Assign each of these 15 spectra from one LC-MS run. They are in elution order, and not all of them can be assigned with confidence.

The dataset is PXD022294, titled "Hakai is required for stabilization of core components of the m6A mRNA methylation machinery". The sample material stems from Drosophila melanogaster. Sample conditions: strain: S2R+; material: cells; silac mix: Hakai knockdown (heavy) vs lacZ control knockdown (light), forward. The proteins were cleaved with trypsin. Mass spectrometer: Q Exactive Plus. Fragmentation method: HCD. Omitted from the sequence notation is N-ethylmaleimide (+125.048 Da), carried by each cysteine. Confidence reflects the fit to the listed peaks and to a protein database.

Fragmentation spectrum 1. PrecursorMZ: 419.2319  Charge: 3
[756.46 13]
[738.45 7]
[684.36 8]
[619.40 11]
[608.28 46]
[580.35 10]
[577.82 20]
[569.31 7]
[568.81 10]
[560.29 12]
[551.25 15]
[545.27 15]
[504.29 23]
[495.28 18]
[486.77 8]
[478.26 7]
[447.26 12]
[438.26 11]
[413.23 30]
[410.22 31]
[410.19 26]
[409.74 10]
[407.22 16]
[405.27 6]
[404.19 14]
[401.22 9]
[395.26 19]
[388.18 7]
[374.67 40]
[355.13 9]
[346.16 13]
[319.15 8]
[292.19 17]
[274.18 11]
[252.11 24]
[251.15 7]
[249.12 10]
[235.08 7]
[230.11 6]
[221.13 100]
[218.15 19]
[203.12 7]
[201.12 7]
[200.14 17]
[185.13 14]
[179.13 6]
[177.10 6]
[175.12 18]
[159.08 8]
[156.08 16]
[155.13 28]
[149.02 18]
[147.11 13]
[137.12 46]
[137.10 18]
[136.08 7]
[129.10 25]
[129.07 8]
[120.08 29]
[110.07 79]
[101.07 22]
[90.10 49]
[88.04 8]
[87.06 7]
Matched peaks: 87.06 -> imm(N), 110.07 -> imm(H), 120.08 -> imm(F), 137.12 -> y(1)-H2O, 155.13 -> y(1), 221.13 -> a(2), 249.12 -> b(2), 274.18 -> y(2)-H2O, 292.19 -> y(2), 319.15 -> b(5)(2+), 405.27 -> y(3), 413.23 -> precursor-H2O(3+), 438.26 -> y(7)-H2O(2+), 447.26 -> y(7)(2+), 495.28 -> y(8)-H2O(2+), 504.29 -> y(8)(2+), 568.81 -> y(9)-H2O(2+), 569.31 -> y(9)-NH3(2+), 577.82 -> y(9)(2+), 619.40 -> y(5), 738.45 -> y(6)-H2O, 756.46 -> y(6)
ID: TFNHHTLIHK(+8.01)
Reliability: very high, 99%
Mods: a heavy SILAC label on K10

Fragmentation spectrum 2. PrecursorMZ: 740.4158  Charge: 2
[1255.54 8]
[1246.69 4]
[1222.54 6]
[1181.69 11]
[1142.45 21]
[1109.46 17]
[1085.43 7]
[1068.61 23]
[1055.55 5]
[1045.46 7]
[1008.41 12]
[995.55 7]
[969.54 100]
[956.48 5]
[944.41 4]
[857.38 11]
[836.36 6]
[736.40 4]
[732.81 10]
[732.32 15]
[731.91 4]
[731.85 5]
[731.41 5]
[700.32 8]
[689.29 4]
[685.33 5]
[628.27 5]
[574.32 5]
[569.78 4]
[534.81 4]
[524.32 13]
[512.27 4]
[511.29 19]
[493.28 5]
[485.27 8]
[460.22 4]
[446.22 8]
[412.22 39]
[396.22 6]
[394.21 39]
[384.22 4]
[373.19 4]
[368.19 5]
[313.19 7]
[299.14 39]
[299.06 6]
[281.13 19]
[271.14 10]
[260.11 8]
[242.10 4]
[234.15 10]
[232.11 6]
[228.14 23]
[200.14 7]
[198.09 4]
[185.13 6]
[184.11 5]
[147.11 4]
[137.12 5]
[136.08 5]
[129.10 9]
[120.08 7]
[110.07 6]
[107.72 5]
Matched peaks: 129.10 -> y(1)-H2O, 147.11 -> y(1), 198.09 -> b(2), 234.15 -> y(2), 271.14 -> a(3), 281.13 -> b(3)-H2O, 299.14 -> b(3), 384.22 -> a(4), 394.21 -> b(4)-H2O, 396.22 -> internal-PGLQ, 412.22 -> b(4), 446.22 -> y(4), 485.27 -> y(9)(2+), 493.28 -> b(5)-H2O, 511.29 -> b(5), 524.32 -> internal-PGLQK, 534.81 -> y(10)(2+), 574.32 -> y(5), 731.41 -> precursor-H2O(2+), 731.91 -> precursor-NH3(2+), 969.54 -> y(9), 1068.61 -> y(10), 1181.69 -> y(11), 1246.69 -> b(12)
ID: (+26.02)-NGTIVPGLQKPDSK
Reliability: moderate, 75%

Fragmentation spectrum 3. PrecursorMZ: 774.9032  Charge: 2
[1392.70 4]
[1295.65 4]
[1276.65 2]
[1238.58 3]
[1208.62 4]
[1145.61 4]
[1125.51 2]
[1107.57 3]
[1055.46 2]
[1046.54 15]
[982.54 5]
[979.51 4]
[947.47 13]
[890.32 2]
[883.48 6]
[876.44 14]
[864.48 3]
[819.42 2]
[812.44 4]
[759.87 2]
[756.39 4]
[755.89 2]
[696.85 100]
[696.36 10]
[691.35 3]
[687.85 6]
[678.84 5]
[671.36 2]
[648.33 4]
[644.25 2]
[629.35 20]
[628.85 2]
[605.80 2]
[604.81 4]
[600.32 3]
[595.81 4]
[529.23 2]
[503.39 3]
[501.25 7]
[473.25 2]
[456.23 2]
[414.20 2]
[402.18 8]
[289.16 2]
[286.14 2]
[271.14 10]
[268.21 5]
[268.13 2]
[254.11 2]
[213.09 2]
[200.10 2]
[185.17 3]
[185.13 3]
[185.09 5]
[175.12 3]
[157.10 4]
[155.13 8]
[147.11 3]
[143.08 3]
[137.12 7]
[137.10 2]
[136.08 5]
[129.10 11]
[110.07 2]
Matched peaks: 143.08 -> b(2), 175.12 -> y(1), 254.11 -> b(3)-NH3, 271.14 -> b(3), 289.16 -> y(2), 402.18 -> b(4), 473.25 -> a(5), 501.25 -> b(5), 600.32 -> b(6), 671.36 -> b(7), 691.35 -> y(6), 812.44 -> y(8)-CH4SO, 819.42 -> y(7), 876.44 -> y(8), 883.48 -> y(9)-CH4SO, 947.47 -> y(9), 982.54 -> y(10)-CH4SO, 1046.54 -> y(10), 1145.61 -> y(11), 1276.65 -> y(12)
ID: AAQMVVAGQAM(+15.99)ALNR as its M+2 isotope
Reliability: very high, 99%
Mods: oxidation on M11

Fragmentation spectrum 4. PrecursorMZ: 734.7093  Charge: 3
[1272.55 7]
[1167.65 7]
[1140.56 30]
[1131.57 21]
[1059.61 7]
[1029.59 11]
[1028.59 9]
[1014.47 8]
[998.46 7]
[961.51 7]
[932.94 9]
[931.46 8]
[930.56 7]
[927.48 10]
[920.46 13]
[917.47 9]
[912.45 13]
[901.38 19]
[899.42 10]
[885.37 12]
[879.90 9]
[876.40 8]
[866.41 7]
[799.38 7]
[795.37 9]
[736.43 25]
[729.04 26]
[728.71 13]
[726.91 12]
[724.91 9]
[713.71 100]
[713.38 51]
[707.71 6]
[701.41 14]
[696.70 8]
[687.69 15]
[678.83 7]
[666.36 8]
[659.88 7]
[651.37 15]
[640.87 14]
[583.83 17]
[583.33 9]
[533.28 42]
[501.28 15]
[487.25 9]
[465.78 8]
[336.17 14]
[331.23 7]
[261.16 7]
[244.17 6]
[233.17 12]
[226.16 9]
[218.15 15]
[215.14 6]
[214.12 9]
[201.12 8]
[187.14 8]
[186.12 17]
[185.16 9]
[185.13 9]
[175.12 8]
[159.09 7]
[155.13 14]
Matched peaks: no ion series assigned
ID: not identified

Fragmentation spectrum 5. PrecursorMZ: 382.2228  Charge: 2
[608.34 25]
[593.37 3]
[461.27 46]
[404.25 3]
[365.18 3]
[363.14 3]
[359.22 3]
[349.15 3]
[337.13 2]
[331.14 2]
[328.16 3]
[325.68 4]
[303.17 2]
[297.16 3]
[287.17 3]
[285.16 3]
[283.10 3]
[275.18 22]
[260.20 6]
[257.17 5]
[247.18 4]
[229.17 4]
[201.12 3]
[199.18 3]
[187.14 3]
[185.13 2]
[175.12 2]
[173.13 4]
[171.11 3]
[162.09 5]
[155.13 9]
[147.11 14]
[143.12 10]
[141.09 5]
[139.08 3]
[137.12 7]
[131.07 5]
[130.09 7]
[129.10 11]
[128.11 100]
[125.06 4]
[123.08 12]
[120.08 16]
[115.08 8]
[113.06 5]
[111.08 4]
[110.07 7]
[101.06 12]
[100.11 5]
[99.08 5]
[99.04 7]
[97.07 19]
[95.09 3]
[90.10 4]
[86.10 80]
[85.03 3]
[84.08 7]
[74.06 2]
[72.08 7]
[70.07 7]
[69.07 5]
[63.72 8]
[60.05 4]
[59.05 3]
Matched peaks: 60.05 -> imm(S), 84.08 -> imm(K-NH3), 86.10 -> imm(L/I), 120.08 -> imm(F), 128.11 -> a(1), 129.10 -> y(1)-H2O, 130.09 -> y(1)-NH3, 147.11 -> y(1), 173.13 -> internal-SI-CO, 201.12 -> internal-SI, 260.20 -> y(2), 275.18 -> a(2), 285.16 -> b(2)-H2O, 303.17 -> b(2), 349.15 -> internal-FGGS, 404.25 -> y(4), 461.27 -> y(5), 608.34 -> y(6)
ID: (+42.01)-IFGGSIK
Reliability: high, 85%
Mods: acetylation on the N-terminus

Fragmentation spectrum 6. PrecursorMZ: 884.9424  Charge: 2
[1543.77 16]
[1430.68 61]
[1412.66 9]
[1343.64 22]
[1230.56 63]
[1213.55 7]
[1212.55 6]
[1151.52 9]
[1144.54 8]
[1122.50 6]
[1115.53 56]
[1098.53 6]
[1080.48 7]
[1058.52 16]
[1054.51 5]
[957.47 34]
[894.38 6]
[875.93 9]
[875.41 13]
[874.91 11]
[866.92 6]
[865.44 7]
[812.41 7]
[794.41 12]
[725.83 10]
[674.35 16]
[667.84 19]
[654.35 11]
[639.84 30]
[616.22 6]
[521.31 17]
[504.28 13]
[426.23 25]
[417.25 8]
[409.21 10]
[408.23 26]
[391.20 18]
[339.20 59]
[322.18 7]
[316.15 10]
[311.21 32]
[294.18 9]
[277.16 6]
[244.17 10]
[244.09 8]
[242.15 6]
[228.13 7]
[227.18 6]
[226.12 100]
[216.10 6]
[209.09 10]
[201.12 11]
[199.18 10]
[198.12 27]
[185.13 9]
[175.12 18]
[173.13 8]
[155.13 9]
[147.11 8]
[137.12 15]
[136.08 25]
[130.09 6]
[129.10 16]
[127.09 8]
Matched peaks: 127.09 -> a(1), 173.13 -> internal-IS-CO, 175.12 -> y(1), 185.13 -> internal-AI, 198.12 -> a(2), 201.12 -> internal-IS, 209.09 -> b(2)-NH3, 216.10 -> internal-DQ-CO, 226.12 -> b(2), 244.09 -> internal-DQ, 311.21 -> a(3), 316.15 -> internal-SLD, 322.18 -> b(3)-NH3, 339.20 -> b(3), 408.23 -> b(4)-H2O, 409.21 -> b(4)-NH3, 417.25 -> y(3), 426.23 -> b(4), 521.31 -> b(5)-H2O, 654.35 -> b(6), 674.35 -> y(5), 794.41 -> b(8)-H2O, 812.41 -> b(8), 865.44 -> b(9)-H2O, 875.93 -> precursor-H2O(2+), 957.47 -> y(8), 1058.52 -> y(9), 1115.53 -> y(10), 1212.55 -> y(11)-H2O, 1213.55 -> y(11)-H2O+i, 1230.56 -> y(11), 1343.64 -> y(12), 1412.66 -> y(13)-H2O, 1430.68 -> y(13), 1543.77 -> y(14)
ID: (+26.02)-QAISLDGTAPDQELER
Reliability: high, 85%
Mods: an acetaldehyde adduct on the N-terminus

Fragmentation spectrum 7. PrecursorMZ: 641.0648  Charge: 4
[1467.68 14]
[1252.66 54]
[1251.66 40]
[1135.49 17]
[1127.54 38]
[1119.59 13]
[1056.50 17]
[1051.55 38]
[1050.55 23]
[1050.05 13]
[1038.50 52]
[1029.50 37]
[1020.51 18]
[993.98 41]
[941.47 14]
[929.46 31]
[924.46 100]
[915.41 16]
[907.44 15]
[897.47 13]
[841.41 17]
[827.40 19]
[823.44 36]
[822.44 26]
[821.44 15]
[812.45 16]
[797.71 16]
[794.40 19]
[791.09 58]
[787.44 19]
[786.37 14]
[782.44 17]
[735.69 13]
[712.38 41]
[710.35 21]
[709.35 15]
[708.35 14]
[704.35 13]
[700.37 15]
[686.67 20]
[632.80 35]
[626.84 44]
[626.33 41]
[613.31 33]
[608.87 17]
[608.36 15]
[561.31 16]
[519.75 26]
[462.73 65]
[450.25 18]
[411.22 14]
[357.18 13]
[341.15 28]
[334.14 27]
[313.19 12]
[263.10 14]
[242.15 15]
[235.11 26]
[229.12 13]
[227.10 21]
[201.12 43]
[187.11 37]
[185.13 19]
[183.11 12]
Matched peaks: 185.13 -> y(1), 227.10 -> internal-PE, 235.11 -> internal-DF-CO, 242.15 -> b(3), 263.10 -> internal-DF, 313.19 -> y(2), 334.14 -> internal-ADF, 341.15 -> internal-NPE, 357.18 -> b(4), 450.25 -> y(3), 462.73 -> y(7)(2+), 519.75 -> y(8)(2+), 613.31 -> y(4), 632.80 -> y(10)(2+), 686.67 -> y(17)(3+), 712.38 -> y(5), 735.69 -> y(18)(3+), 797.71 -> y(20)(3+), 827.40 -> y(6), 907.44 -> y(7)-NH3, 924.46 -> y(7), 929.46 -> y(15)(2+), 993.98 -> y(16)(2+), 1029.50 -> y(17)(2+), 1038.50 -> y(8), 1056.50 -> b(19)(2+)
ID: GIADFAEAER(+10.01)LNPENPDVYHQR(+10.01)
Reliability: very high, 99%
Mods: a heavy SILAC label on R10 and a heavy SILAC label on R22

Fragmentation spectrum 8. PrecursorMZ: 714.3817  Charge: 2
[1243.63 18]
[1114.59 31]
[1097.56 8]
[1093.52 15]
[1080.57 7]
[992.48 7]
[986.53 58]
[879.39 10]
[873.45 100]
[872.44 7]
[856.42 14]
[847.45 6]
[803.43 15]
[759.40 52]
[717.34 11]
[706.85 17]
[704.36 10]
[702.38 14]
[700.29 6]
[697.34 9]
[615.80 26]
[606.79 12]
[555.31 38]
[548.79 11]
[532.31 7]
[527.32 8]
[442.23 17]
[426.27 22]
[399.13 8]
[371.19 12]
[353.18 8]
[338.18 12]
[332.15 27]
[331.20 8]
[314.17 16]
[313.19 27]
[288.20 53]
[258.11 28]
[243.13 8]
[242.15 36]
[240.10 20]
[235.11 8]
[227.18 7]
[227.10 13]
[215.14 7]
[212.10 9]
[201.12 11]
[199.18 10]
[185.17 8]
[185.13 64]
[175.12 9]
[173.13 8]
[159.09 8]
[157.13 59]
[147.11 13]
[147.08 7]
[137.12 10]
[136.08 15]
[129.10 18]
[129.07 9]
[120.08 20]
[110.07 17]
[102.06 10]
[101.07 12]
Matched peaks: 101.07 -> imm(Q), 102.06 -> imm(E), 120.08 -> imm(F), 129.07 -> internal-AG, 157.13 -> a(2), 185.13 -> b(2), 215.14 -> internal-LE-CO, 240.10 -> internal-EQ-H2O, 242.15 -> y(2), 243.13 -> internal-LE, 258.11 -> internal-EQ, 313.19 -> y(3), 314.17 -> b(3), 353.18 -> internal-LEQ-H2O, 371.19 -> internal-LEQ, 426.27 -> y(4), 442.23 -> b(4), 527.32 -> a(5), 548.79 -> y(10)-H2O(2+), 555.31 -> b(5), 702.38 -> y(6), 759.40 -> y(7), 856.42 -> b(8)-NH3, 873.45 -> b(8), 986.53 -> y(9), 1097.56 -> b(10)-H2O, 1114.59 -> y(10), 1243.63 -> b(12)
ID: ALEQLNGFELAGR(+10.01)
Reliability: very high, 99%
Mods: a heavy SILAC label on R13

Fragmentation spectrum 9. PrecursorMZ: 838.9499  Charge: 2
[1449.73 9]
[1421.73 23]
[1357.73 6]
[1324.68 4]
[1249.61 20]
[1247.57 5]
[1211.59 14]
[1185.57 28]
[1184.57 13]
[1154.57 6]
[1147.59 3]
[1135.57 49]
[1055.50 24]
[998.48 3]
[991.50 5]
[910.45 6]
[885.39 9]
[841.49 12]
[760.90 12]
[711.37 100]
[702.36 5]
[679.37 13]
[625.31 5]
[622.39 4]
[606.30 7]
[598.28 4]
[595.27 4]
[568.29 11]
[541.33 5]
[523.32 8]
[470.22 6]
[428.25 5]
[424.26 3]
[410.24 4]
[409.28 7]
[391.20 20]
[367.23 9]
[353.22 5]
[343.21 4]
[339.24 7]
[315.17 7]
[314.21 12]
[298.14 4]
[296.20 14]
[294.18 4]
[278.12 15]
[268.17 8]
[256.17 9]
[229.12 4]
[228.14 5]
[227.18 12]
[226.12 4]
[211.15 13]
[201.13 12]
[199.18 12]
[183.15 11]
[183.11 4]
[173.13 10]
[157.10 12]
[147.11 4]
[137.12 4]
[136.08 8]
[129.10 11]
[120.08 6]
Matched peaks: 120.08 -> imm(F), 129.10 -> a(2), 136.08 -> imm(Y), 147.11 -> y(1), 157.10 -> b(2), 173.13 -> internal-LS-CO, 183.11 -> internal-LS-H2O, 183.15 -> internal-PL-CO, 201.13 -> internal-LS, 211.15 -> internal-PL, 256.17 -> b(3), 268.17 -> internal-PLG, 294.18 -> y(2), 296.20 -> internal-VVP, 353.22 -> b(4), 367.23 -> internal-VPLG, 409.28 -> internal-VVPL, 424.26 -> internal-PLGVG, 523.32 -> b(6), 606.30 -> y(11)(2+), 622.39 -> b(7), 679.37 -> y(13)-CH4SO(2+), 702.36 -> y(13)-H2O(2+), 711.37 -> y(13)(2+), 760.90 -> y(14)(2+), 885.39 -> y(7), 991.50 -> y(9)-CH4SO, 998.48 -> y(8), 1055.50 -> y(9), 1147.59 -> y(11)-CH4SO, 1154.57 -> y(10), 1211.59 -> y(11), 1324.68 -> y(12), 1357.73 -> y(13)-CH4SO, 1421.73 -> y(13)
ID: GVVPLGVGLSM(+15.99)YGHFK
Reliability: very high, 99%
Mods: oxidation on M11

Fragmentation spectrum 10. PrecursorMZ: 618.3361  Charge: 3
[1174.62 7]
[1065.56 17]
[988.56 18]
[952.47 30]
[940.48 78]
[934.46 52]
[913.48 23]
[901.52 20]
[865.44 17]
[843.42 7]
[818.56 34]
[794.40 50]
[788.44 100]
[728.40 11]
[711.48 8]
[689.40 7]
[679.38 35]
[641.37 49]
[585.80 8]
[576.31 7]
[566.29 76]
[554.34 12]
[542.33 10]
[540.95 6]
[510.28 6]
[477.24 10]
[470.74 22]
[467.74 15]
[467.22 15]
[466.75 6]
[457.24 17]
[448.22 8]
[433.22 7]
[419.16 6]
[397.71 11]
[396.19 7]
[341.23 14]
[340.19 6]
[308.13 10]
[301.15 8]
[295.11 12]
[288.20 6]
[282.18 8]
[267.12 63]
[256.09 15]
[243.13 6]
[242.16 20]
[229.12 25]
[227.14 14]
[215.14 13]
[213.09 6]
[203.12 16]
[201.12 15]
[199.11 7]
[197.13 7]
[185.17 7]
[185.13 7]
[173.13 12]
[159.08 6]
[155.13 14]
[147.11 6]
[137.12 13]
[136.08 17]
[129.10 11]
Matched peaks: 137.12 -> y(1)-H2O, 155.13 -> y(1), 159.08 -> internal-AS, 173.13 -> internal-SL-CO, 201.12 -> internal-SL, 229.12 -> internal-ID, 242.16 -> y(2), 301.15 -> internal-SNV, 340.19 -> b(6)(2+), 341.23 -> y(3), 396.19 -> b(3), 397.71 -> b(7)(2+), 433.22 -> b(8)(2+), 448.22 -> internal-FSNV, 467.22 -> b(4), 467.74 -> b(9)-H2O(2+), 554.34 -> y(5), 566.29 -> b(5), 641.37 -> y(6), 679.38 -> b(6), 788.44 -> y(7), 794.40 -> b(7), 865.44 -> b(8), 901.52 -> y(8), 934.46 -> b(9)-H2O, 952.47 -> b(9), 988.56 -> y(9), 1065.56 -> b(10), 1174.62 -> y(11)
ID: R(+10.01)NDAVIDASLFSNVVSK(+8.01)
Reliability: very high, 99%
Mods: a heavy SILAC label on R1 and a heavy SILAC label on K17

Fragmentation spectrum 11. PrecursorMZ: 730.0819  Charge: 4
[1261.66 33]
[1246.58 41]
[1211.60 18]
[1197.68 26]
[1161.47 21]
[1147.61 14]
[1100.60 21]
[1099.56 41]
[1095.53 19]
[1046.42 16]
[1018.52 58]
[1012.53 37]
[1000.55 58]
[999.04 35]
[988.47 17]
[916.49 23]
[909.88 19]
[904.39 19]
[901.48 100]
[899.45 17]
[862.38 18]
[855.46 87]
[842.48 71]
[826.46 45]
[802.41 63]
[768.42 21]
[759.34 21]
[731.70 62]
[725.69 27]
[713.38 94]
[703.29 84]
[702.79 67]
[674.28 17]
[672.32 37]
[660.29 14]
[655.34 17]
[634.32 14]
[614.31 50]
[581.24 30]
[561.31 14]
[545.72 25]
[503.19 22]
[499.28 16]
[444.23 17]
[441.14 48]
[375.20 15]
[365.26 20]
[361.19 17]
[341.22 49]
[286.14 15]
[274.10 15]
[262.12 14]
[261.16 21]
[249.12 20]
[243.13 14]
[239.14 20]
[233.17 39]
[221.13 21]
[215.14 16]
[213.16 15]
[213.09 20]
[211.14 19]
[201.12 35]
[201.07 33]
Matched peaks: 274.10 -> internal-TGD, 286.14 -> internal-GID, 499.28 -> y(4), 545.72 -> b(10)(2+), 581.24 -> b(11)(2+), 614.31 -> y(5), 674.28 -> b(12)(2+), 702.79 -> b(13)(2+), 703.29 -> b(13)(2+)+i, 713.38 -> y(6), 759.34 -> b(14)(2+), 826.46 -> y(7), 862.38 -> b(9), 909.88 -> b(17)(2+), 1012.53 -> y(9), 1046.42 -> b(20)(2+), 1099.56 -> y(10), 1161.47 -> b(11)
ID: HASHTGDGVCAWGIDGESGEIVDMNVK(+8.01)
Reliability: high, 90%
Mods: a heavy SILAC label on K27

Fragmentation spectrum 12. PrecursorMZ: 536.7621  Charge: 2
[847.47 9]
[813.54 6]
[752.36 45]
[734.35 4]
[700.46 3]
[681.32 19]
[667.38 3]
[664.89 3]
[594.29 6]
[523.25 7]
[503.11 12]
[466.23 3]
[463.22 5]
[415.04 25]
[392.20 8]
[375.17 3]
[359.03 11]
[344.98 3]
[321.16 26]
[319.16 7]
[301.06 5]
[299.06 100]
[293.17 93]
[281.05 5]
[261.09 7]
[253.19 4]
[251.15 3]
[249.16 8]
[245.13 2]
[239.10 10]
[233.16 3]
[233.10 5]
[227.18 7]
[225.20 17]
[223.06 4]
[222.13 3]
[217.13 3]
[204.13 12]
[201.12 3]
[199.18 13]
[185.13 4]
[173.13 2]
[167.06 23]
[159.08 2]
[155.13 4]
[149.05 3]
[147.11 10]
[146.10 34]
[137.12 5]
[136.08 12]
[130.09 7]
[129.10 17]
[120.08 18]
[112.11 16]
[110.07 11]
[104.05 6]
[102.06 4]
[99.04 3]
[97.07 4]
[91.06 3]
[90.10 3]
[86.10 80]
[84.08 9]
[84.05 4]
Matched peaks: 84.08 -> imm(K-NH3), 120.08 -> imm(F), 129.10 -> y(1)-H2O, 130.09 -> y(1)-NH3, 146.10 -> a(1), 147.11 -> y(1), 204.13 -> y(2), 293.17 -> a(2), 319.16 -> y(3), 321.16 -> b(2), 392.20 -> b(3), 466.23 -> y(4), 523.25 -> y(5), 594.29 -> y(6), 681.32 -> y(7), 734.35 -> y(8)-H2O, 752.36 -> y(8)
ID: (+26.02)-FFASAGFDGK
Reliability: low, 40%

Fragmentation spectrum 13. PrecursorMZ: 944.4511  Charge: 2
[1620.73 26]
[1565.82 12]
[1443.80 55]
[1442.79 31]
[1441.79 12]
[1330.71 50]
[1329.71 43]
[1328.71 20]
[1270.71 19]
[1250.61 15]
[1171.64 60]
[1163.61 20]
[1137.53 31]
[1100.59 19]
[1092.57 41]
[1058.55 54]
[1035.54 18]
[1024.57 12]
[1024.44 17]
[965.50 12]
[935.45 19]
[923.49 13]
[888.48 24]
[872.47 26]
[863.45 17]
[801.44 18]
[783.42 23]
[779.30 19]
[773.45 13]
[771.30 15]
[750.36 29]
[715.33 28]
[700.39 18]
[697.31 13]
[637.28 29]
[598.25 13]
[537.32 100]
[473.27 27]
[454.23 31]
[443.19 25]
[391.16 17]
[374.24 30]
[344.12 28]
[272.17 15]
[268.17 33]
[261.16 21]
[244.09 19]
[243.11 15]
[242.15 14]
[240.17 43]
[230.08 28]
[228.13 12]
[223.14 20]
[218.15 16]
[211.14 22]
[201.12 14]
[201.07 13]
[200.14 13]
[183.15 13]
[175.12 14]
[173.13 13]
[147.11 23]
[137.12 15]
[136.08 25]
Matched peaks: 147.11 -> y(1), 200.14 -> y(2)-H2O, 201.07 -> a(1), 201.12 -> y(2)-NH3, 218.15 -> y(2), 637.28 -> b(5), 750.36 -> b(6), 863.45 -> b(7), 1024.44 -> y(9), 1137.53 -> y(10), 1250.61 -> y(11)
ID: CASLHILSCGSEAFAK as its M+1 isotope
Reliability: moderate, 65%

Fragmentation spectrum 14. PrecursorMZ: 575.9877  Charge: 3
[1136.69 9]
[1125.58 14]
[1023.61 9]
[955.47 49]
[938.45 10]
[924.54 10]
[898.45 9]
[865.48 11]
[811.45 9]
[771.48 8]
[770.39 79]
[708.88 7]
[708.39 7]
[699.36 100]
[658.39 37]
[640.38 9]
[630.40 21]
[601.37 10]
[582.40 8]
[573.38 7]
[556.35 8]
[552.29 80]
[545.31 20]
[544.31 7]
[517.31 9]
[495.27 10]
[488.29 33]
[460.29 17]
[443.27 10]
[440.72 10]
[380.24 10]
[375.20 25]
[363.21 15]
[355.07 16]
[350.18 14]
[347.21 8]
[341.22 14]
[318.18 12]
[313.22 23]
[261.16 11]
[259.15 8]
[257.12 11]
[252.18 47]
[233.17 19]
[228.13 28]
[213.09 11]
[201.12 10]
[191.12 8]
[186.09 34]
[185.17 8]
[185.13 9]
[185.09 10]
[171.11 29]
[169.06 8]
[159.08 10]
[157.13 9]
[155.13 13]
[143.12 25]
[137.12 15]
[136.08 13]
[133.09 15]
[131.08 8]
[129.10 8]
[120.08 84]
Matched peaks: 120.08 -> imm(F), 137.12 -> y(1)-H2O, 143.12 -> a(2), 155.13 -> y(1), 171.11 -> b(2), 186.09 -> internal-GQ, 228.13 -> b(3), 233.17 -> internal-IF-CO, 252.18 -> y(2), 257.12 -> internal-GQA, 261.16 -> internal-IF, 313.22 -> a(4), 318.18 -> internal-GIF, 341.22 -> b(4), 350.18 -> y(6)(2+), 363.21 -> y(3)-NH3, 375.20 -> internal-GGIF, 380.24 -> y(3), 440.72 -> y(8)-H2O(2+), 460.29 -> a(5), 488.29 -> b(5), 495.27 -> y(4), 552.29 -> y(5), 573.38 -> a(6), 601.37 -> b(6), 630.40 -> a(7), 640.38 -> b(7)-H2O, 658.39 -> b(7), 699.36 -> y(6), 770.39 -> y(7), 771.48 -> b(8), 898.45 -> y(8), 938.45 -> y(9)-NH3, 955.47 -> y(9), 1125.58 -> y(11)
ID: IGGIFIGIGQAFGDQPK(+8.01)
Reliability: very high, 99%
Mods: a heavy SILAC label on K17

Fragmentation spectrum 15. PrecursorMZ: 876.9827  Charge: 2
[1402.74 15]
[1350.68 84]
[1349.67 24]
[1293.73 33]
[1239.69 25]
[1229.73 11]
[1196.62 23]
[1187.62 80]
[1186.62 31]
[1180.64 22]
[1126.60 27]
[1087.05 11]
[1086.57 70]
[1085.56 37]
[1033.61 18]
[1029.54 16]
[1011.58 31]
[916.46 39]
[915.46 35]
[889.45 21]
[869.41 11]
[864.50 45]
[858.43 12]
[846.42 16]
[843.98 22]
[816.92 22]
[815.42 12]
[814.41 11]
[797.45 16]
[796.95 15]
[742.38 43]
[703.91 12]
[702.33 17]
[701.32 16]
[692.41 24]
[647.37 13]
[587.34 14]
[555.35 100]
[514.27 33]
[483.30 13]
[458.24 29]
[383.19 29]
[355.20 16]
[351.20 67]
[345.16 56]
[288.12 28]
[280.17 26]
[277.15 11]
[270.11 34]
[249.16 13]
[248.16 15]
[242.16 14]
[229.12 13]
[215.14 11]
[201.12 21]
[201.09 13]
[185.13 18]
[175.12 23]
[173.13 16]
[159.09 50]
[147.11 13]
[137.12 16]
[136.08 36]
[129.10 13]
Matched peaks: 129.10 -> y(1)-H2O, 147.11 -> y(1), 159.09 -> imm(W), 248.16 -> y(2), 345.16 -> b(3), 458.24 -> b(4), 555.35 -> y(5), 647.37 -> y(11)(2+), 692.41 -> y(6), 703.91 -> y(12)(2+), 796.95 -> y(13)(2+), 797.45 -> y(13)(2+)+i, 843.98 -> precursor-CH4SO(2+), 1033.61 -> y(9), 1180.64 -> y(10), 1196.62 -> b(10), 1229.73 -> y(11)-CH4SO, 1293.73 -> y(11)
ID: SAWILM(+15.99)DLIHPPLTK as its M+2 isotope
Reliability: high, 90%
Mods: oxidation on M6